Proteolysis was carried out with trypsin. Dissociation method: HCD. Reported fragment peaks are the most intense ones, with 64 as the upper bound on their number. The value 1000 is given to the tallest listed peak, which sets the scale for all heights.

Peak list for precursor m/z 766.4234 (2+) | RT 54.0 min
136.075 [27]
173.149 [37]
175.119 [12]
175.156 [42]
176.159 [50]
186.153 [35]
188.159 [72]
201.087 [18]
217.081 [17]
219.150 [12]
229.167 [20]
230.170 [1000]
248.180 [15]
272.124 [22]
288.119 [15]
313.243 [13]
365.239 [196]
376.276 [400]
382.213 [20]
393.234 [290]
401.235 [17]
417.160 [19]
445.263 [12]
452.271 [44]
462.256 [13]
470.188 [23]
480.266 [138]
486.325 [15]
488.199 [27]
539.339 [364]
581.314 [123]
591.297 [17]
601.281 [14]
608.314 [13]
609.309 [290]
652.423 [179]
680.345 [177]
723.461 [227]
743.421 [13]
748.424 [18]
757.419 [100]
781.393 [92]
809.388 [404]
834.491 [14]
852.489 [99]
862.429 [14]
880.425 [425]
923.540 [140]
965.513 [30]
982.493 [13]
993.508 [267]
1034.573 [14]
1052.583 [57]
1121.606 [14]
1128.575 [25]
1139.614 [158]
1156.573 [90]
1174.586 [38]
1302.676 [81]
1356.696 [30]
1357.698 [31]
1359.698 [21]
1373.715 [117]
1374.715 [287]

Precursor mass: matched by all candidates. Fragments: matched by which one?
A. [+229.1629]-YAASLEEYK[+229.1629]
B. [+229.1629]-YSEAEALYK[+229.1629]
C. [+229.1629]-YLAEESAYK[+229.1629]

(B)

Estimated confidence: 0.99
Peak labels:
immonium Y: 136.08
int. EA: 201.09
int. SE: 217.08
intact tag: 230.17
int. AEA: 272.12
int. SEA: 288.12
a1: 365.24
y1: 376.28
b1: 393.23
int. SEAE: 417.16
a2: 452.27
b2-H2O: 462.26
b2: 480.27
y2: 539.34
a3: 581.31
b3-H2O: 591.30
b3: 609.31
y3: 652.42
b4: 680.35
y4: 723.46
prec-H2O++: 757.42
a5: 781.39
b5: 809.39
y5-H2O: 834.49
b6: 880.43
y6: 923.54
a7: 965.51
b7: 993.51
y7-H2O: 1034.57
y7: 1052.58
y8-H2O: 1121.61
a8: 1128.58
y8: 1139.61
b8: 1156.57